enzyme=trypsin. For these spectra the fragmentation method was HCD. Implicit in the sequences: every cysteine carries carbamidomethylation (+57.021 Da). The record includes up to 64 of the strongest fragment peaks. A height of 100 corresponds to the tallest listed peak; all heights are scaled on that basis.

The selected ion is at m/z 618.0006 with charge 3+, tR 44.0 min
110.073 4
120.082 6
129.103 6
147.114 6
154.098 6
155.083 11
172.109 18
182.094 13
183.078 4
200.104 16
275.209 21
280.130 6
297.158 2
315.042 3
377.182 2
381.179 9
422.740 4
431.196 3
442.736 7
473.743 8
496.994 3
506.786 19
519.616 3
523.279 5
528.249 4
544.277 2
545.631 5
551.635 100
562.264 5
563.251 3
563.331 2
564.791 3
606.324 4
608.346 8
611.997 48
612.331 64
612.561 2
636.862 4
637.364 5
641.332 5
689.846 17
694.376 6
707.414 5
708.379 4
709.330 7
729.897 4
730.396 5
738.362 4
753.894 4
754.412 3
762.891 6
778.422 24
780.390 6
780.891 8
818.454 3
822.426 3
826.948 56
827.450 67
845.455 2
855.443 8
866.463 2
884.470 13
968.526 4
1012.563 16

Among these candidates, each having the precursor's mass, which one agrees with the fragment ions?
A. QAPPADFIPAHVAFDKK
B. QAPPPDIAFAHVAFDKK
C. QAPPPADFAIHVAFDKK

QAPPADFIPAHVAFDKK, candidate A.

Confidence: 0.99
What each peak is:
110.07 → H immonium
120.08 → F immonium
129.10 → y1-18
147.11 → y1
172.11 → a2
182.09 → b2-18
183.08 → b2-17
200.10 → b2
275.21 → y2
280.13 → b3-17
297.16 → b3
377.18 → b4-17
381.18 → PPAD internal
422.74 → y7(2+)
431.20 → PADF internal
506.79 → y9(2+)
528.25 → PPADF internal
544.28 → PADFI internal
551.64 → y15(3+)
562.26 → b6-18
563.25 → b6-17
563.33 → y10(2+)
608.35 → y5
612.00 → prec-18(3+)
612.33 → prec-17(3+)
636.86 → y11(2+)
637.36 → y11(2+) 13C
641.33 → PPADFI internal
694.38 → y12(2+)
707.41 → y6
709.33 → b7-18
729.90 → y13(2+)
730.40 → y13(2+) 13C
778.42 → y14(2+)
780.39 → b15-18(2+)
780.89 → b15-18(2+) 13C
822.43 → b8-18
826.95 → y15(2+)
827.45 → y7-17
1012.56 → y9